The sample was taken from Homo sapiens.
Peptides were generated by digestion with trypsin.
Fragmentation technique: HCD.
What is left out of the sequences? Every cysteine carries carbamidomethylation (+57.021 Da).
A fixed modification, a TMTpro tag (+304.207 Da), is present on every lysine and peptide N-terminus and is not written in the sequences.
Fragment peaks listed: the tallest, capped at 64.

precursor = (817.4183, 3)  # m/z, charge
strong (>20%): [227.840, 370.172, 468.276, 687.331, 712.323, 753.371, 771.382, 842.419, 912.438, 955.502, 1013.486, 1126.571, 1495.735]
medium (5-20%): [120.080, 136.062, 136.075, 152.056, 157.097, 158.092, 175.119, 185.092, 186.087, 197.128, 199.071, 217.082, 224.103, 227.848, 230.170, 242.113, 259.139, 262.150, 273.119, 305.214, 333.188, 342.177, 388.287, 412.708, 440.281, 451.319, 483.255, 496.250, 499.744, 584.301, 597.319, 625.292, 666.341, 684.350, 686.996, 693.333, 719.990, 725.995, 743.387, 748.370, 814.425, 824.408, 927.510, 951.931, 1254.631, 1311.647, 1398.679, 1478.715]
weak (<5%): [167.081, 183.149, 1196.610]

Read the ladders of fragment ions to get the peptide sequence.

The precursor sits at m/z 817.4183 with charge 3+, so the neutral mass is 2449.233 Da.

y series (read from the C-terminus; start 19.018, water plus a proton):
y1 175.119: +156.101 = R
y2 262.150: +87.031 = S
y3 333.188: +71.038 = A
y4 496.250: +163.062 = Y
y5 625.292: +129.042 = E
y6 712.323: +87.031 = S
y8 912.438: +200.115 = tentatively L/I + S, or T + V, order unknown
y9 1013.486: +101.048 = T
y10 1126.571: +113.085 = L/I
y11 1254.631: +128.060 = Q
y12 1311.647: +57.016 = G
y13 1398.679: +87.032 = S
y14 1495.735: +97.056 = P
From the end of the y ladder to the whole peptide (MH+): 954.51 = a stretch of undetermined residues

The b series is read from the N-terminus and starts from a proton (1.007):
b1 468.276: +467.269 = Y with the terminal +304.21
b2 597.319: +129.043 = E
b3 684.350: +87.031 = S
b4 771.382: +87.032 = S
b5 842.419: +71.037 = A
b6 955.502: +113.083 = L/I
b ion 1196.610: +241.108 = a stretch of undetermined residues

What the steps support is YESSALPSGQLT{200.115}SEYASR; they leave the rest open. L = Leu or Ile.

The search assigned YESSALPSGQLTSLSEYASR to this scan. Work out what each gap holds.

200.115: SL, 200.116 by calculation
Whole peptide: calculated 2449.230 Da, measured 2449.233.

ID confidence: very high
Ion assignments:
y_1: 175.119
y_2: 262.150
y_3: 333.188
y_4: 496.250
y_5: 625.292
y_6: 712.323
y_8: 912.438
y_9: 1013.486
y_10: 1126.571
y_11: 1254.631
y_12: 1311.647
y_13: 1398.679
y_14: 1495.735
y_14^2: 748.370
b_1: 468.276
b_2: 597.319
b_3: 684.350
b_4: 771.382
b_5: 842.419
b_6: 955.502
b_9: 1196.610
y_1-NH3: 158.092
y_14-NH3: 1478.715
b_3-H2O: 666.341
b_4-H2O: 753.371
b_5-H2O: 824.408
a_1: 440.281
a_4: 743.387
a_5: 814.425
a_6: 927.510
int. PS-CO: 157.097
int. PS-H2O: 167.081
int. PS: 185.092
int. GQ: 186.087
int. ES-H2O: 199.071
int. ES: 217.082
int. PSG-H2O: 224.103
int. PSG: 242.113
int. SGQ: 273.119
int. PSGQ: 370.172
int. PSGQL: 483.255
int. PSGQLT: 584.301
imm(Y): 136.075
intact tag: 305.214